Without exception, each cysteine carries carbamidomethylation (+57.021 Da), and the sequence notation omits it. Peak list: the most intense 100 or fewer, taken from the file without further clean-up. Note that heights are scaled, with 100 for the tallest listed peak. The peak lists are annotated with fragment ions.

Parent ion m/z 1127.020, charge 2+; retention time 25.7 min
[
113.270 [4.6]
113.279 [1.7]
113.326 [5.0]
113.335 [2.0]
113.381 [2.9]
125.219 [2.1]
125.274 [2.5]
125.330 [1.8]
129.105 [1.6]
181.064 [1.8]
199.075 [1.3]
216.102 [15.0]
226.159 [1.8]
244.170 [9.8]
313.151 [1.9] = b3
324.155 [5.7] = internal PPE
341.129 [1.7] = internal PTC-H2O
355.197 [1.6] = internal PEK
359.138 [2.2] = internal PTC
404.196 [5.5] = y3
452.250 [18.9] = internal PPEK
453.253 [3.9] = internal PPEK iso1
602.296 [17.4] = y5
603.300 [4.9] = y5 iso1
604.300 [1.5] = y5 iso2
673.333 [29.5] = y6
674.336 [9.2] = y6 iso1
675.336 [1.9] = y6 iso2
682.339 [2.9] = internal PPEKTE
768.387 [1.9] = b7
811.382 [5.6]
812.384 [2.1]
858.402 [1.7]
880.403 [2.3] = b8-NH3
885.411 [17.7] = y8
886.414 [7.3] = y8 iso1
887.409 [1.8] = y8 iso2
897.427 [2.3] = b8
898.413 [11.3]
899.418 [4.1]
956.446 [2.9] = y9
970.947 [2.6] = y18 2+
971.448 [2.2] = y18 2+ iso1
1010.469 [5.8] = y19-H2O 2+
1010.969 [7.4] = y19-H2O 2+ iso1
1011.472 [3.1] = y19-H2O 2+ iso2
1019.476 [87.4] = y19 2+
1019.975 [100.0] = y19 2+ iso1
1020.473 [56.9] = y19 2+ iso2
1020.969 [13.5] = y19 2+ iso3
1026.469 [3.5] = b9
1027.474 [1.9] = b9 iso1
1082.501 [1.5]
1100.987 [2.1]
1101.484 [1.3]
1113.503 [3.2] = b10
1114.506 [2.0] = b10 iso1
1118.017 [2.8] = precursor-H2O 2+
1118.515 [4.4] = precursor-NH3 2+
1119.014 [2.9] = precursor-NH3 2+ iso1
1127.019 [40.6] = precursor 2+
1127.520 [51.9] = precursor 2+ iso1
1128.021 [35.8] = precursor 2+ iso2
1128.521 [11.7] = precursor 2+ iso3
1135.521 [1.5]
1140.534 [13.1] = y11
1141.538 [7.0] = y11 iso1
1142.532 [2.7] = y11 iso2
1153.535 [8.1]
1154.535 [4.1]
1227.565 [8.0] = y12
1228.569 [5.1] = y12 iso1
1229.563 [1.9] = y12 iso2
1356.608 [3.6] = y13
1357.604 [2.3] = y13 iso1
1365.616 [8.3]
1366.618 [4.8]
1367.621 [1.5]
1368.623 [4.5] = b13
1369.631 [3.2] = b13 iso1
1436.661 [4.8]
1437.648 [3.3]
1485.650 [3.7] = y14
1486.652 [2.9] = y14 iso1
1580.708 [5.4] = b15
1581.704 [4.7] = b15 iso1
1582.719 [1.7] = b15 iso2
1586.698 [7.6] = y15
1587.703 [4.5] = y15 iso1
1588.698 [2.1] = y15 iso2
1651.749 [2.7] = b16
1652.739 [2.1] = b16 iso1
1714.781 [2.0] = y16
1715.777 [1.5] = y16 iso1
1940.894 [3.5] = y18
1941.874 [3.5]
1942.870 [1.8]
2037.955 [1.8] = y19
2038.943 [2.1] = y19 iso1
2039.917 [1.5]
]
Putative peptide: SQPPEKTEESPSAPDAPTCPK, 99%
PTMs: only the fixed ones | Theoretical neutral mass: 2252.0267 Da | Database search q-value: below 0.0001 | Observed mass: 2252.025 Da | Residues the ladder does not order: S1-Q2, P4-E5, P11-S12, P14-D15, P17-T18, C19-K21

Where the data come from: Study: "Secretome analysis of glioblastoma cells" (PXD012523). Sampled organism(s): Homo sapiens. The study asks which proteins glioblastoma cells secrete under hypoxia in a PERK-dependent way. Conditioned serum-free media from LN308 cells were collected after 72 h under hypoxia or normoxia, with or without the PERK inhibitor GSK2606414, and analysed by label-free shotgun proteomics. Recorded for this sample: strain: LN308 glioblastoma cell line; material: conditioned medium (secretome); medium: serum-free DMEM; extract: ethanol-precipitated proteins, tryptic digest. Protease used: trypsin. MS instrument: Q Exactive | fragmentation: HCD.